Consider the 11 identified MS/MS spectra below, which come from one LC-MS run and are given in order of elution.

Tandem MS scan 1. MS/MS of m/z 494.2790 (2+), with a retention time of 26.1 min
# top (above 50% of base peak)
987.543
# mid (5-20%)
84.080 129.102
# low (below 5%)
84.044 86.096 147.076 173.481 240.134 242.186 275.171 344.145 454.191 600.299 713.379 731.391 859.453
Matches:
* KQLDDLKGA | very likely
Monoisotopic mass: 986.5397 Da
Precursor mass error: +3.8 ppm
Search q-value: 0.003
Protein match: Hemoglobin fetal subunit beta (P02081)
Ions assigned: 84.044 imm Q-NH3, 84.080 imm K-NH3, 86.096 imm L/I, 147.076 y2, 240.134 b2-NH3, 275.171 y3, 600.299 b5, 713.379 b6, 731.391 y7, 859.453 y8, 987.543 precursor

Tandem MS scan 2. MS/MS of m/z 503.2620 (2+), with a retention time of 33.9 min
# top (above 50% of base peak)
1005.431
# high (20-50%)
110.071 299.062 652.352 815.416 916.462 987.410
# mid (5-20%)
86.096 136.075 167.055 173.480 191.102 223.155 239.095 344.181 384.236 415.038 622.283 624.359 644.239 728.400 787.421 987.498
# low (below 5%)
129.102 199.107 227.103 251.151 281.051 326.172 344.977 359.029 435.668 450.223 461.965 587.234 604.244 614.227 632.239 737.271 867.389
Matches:
* RLNPGNYTA | very likely
Monoisotopic mass: 1004.5039 Da
Precursor mass error: +5.5 ppm
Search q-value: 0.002
Protein match: Insulin-like growth factor 1 receptor (IGF1R, P08069)
Ions assigned: 86.096 imm L/I, 136.075 imm Y, 191.102 y2, 384.236 b3, 450.223 b8-NH3++, 622.283 y6, 624.359 a6, 652.352 b6, 787.421 a7, 815.416 b7, 916.462 b8

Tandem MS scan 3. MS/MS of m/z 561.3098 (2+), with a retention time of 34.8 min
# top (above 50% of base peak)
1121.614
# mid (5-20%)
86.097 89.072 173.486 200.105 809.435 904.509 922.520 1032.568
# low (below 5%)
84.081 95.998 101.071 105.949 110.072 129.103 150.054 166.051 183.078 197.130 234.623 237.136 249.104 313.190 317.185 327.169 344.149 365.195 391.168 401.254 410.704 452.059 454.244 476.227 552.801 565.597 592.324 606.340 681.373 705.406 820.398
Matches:
* AQIQVQHVQA | near certain
Monoisotopic mass: 1120.5989 Da
Precursor mass error: +5.5 ppm
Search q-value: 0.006
Protein match: Transcriptional regulator QRICH1 (QRICH1, Q2TAL8)
Ions assigned: 86.097 imm L/I, 101.071 imm Q, 110.072 imm H, 183.078 b2-NH3, 200.105 b2, 313.190 b3, 317.185 y3, 365.195 internal VQH, 454.244 y4, 552.801 precursor-NH3++, 681.373 y6, 809.435 y7, 904.509 b8, 922.520 y8, 1032.568 b9, 1121.614 precursor

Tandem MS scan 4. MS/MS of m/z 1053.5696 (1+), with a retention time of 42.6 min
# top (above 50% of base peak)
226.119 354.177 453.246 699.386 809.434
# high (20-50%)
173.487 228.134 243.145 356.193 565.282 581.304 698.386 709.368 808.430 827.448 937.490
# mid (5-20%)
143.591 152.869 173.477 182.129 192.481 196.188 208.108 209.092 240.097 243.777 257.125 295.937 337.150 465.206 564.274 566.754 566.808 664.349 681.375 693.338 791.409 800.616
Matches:
* VQQPQQVQV | near certain
Monoisotopic mass: 1052.5615 Da
Precursor mass error: +0.8 ppm
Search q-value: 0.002
Protein match: Transcriptional regulator QRICH1 (QRICH1, Q2TAL8)
Ions assigned: 228.134 b2, 354.177 internal QQP, 356.193 b3, 453.246 b4, 564.274 b5-NH3, 581.304 b5, 698.386 y6, 709.368 b6, 791.409 b7-NH3, 808.430 b7

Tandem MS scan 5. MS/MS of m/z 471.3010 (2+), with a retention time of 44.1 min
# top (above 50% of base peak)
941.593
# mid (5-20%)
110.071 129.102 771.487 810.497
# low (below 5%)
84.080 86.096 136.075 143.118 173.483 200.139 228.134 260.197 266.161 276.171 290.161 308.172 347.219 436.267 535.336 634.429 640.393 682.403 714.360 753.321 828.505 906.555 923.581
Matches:
* GLHKVFKL | near certain
Monoisotopic mass: 940.5858 Da
Precursor mass error: +1.7 ppm
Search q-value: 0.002
Ions assigned: 84.080 imm K-NH3, 86.096 imm L/I, 110.071 imm H, 143.118 a2, 260.197 y2, 290.161 b3-H2O, 308.172 b3, 436.267 b4, 535.336 b5, 634.429 y5, 682.403 b6, 771.487 y6, 810.497 b7, 941.593 precursor

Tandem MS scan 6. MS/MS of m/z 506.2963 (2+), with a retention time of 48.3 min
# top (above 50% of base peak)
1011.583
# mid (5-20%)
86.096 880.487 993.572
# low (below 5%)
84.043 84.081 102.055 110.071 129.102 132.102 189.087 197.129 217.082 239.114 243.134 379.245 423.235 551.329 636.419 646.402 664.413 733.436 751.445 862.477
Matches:
* KLHTALSEL | near certain
Monoisotopic mass: 1010.5760 Da
Precursor mass error: +2.0 ppm
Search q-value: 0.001
Protein match: Nck-associated protein 1 (NCKAP1, Q9Y2A7)
Ions assigned: 84.043 imm E-H2O, 84.081 imm K-NH3, 86.096 imm L/I, 102.055 imm E, 110.071 imm H, 132.102 y1, 243.134 y2-H2O, 379.245 b3, 423.235 internal LHTA, 551.329 b5, 636.419 a6, 646.402 b6-H2O, 664.413 b6, 733.436 b7-H2O, 751.445 b7, 862.477 b8-H2O, 880.487 b8, 1011.583 precursor

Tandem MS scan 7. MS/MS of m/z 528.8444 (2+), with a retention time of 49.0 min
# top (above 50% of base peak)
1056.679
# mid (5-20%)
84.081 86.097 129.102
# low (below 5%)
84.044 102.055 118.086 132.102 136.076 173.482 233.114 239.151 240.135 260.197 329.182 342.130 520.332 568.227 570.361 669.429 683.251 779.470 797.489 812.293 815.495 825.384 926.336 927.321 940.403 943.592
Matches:
* KLNTLVQKL | very likely
Monoisotopic mass: 1055.6703 Da
Precursor mass error: +3.8 ppm
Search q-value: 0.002
Protein match: Transcriptional regulator ATRX (ATRX, P46100)
Ions assigned: 84.044 imm Q-NH3, 84.081 imm K-NH3, 86.097 imm L/I, 132.102 y1, 260.197 y2, 520.332 precursor-NH3++, 570.361 b5, 669.429 b6, 797.489 b7, 815.495 y7, 1056.679 precursor

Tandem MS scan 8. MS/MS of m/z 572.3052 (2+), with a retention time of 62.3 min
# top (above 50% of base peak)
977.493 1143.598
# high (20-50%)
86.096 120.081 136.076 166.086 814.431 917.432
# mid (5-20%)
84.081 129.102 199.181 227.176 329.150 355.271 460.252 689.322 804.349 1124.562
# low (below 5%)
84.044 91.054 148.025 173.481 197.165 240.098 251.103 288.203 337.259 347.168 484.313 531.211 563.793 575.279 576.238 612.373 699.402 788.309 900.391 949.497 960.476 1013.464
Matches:
* LILDNDGDRL | near certain
Monoisotopic mass: 1142.5932 Da
Precursor mass error: +2.4 ppm
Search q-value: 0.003
Protein match: Coatomer subunit zeta-1 (COPZ1, P61923)
Ions assigned: 86.096 imm L/I, 199.181 a2, 227.176 b2, 288.203 y2, 460.252 y4, 563.793 precursor-NH3++, 575.279 y5, 689.322 y6, 804.349 y7, 917.432 y8, 1143.598 precursor
Probably mixed in: KLIEQSDYF/2 at m/z 571.79, with 166.086 y1, 329.150 y2, 355.271 b3, 484.313 b4, 531.211 y4, 612.373 b5, 699.402 b6, 788.309 y6, 814.431 b7, 977.493 b8

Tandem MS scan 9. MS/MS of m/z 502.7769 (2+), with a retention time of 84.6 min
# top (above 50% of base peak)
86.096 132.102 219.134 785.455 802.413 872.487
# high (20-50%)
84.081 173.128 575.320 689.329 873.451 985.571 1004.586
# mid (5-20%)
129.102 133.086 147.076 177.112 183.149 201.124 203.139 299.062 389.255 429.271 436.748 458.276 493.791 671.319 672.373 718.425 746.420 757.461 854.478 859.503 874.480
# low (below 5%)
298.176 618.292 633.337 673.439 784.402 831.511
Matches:
* AAM[+15.9949]ASLGALAL | very likely
Monoisotopic mass: 1003.5372 Da
Precursor mass error: +2.0 ppm
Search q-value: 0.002
Protein match: Translocon-associated protein subunit delta (SSR4, P51571)
Ions assigned: 86.096 imm L/I, 132.102 y1, 203.139 y2, 618.292 b7, 671.319 b8-H2O, 689.329 b8, 784.402 b9-H2O, 802.413 b9, 873.451 b10
Probably mixed in: KLFDAPLSI/2 at m/z 502.30, with 219.134 y2, 389.255 b3, 429.271 y4, 575.320 b5, 672.373 b6, 785.455 b7, 872.487 b8

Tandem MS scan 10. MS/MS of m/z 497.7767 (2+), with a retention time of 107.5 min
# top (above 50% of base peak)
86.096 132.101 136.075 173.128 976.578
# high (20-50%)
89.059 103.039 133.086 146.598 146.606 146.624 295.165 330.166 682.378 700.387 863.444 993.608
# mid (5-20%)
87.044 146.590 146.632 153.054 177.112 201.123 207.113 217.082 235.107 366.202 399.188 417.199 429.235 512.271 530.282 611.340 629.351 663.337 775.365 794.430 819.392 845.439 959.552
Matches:
* SISELVAYL | near certain
Monoisotopic mass: 993.5383 Da
Precursor mass error: +0.6 ppm
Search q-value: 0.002
Protein match: KATNB1-like protein 1 (KATNBL1, Q9H079)
Ions assigned: 86.096 imm L/I, 132.101 y1, 136.075 imm Y, 173.128 a2, 201.123 b2, 207.113 internal AY-CO, 217.082 internal SE, 235.107 internal AY, 295.165 y2, 330.166 internal ISE, 366.202 y3, 399.188 b4-H2O, 417.199 b4, 429.235 internal SELV, 512.271 b5-H2O, 530.282 b5, 611.340 b6-H2O, 629.351 b6, 682.378 b7-H2O, 700.387 b7, 794.430 y7, 845.439 b8-H2O, 863.444 b8

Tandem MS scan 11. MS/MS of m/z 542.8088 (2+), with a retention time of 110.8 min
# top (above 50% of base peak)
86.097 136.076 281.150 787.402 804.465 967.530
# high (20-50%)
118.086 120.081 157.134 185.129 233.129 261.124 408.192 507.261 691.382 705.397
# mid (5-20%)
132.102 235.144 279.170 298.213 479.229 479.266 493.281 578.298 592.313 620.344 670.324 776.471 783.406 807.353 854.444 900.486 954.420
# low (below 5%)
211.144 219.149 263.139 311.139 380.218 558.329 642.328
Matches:
* ALLPYFVYV | near certain
Monoisotopic mass: 1083.6005 Da
Precursor mass error: +2.4 ppm
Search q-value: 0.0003
Protein match: TAF6-like RNA polymerase II p300/CBP-associated factor-associated factor 65 kDa subunit 6L (TAF6L, Q9Y6J9)
Ions assigned: 86.097 imm L/I, 118.086 y1, 120.081 imm F, 136.076 imm Y, 157.134 a2, 185.129 b2, 211.144 internal LP, 233.129 internal PY-CO, 261.124 internal PY, 263.139 y2-H2O, 281.150 y2, 298.213 b3, 311.139 internal YF, 380.218 y3, 408.192 internal PYF, 507.261 internal PYFV, 558.329 b5, 670.324 internal PYFVY, 705.397 b6, 776.471 a7, 787.402 y6, 804.465 b7, 900.486 y7, 967.530 b8

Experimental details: The sample was taken from Homo sapiens. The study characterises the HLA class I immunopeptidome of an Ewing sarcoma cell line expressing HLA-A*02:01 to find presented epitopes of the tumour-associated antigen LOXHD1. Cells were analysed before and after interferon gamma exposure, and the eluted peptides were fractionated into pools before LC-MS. Sample details: run type: fraction series; strain: SK-N-MC expressing HLA-A*02:01; material: cells; health: Ewing sarcoma; treatment: untreated; extract: HLA class I peptides (bb7.2 immunoprecipitation); fraction: 1. There was no protease digestion in this experiment. Acquired on Orbitrap Fusion.